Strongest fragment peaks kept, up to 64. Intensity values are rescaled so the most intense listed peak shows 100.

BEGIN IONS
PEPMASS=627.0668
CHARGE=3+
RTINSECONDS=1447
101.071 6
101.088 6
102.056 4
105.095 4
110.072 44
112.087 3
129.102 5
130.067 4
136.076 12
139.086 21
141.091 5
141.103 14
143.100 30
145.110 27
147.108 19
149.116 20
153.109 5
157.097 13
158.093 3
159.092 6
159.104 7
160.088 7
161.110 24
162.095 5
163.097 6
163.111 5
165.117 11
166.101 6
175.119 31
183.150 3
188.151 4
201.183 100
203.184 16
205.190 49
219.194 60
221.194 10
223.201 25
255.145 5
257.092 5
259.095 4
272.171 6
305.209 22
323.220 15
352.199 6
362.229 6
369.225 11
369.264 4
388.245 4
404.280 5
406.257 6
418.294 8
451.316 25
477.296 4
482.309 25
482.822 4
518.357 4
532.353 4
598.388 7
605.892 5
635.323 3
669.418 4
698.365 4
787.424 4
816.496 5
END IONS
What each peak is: 451.316 [y1], 598.388 [y2], 669.418 [y3], 816.496 [y4], 369.264 [b1++], 482.822 [b4++], 532.353 [b5++], 605.892 [b6++], 305.209 [whole tag]
Best hit: (itraq8)-K(itraq8)IGGVFAFK(itraq8) (90%)
Elemental formula: C69[13C]21H147N20[15N]3O19 | Theoretical neutral mass: 1878.1859 Da | Share of listed intensity explained: 10% | Bonds covered: 6 of 8 | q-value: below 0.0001 | Residues whose order the peaks leave open: I2-G4

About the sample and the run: The sample was taken from Acanthochromis polyacanthus. Recorded for this sample: material: whole brain; time: juvenile, 5 weeks old; extract: protein, tryptic peptides, SCX fractionated; mixed channels: control and elevated CO2 (short-term, long-term, inter-generational) for sensitive and tolerant parental phenotypes. Protein cleavage by trypsin. Instrument = Q Exactive HF.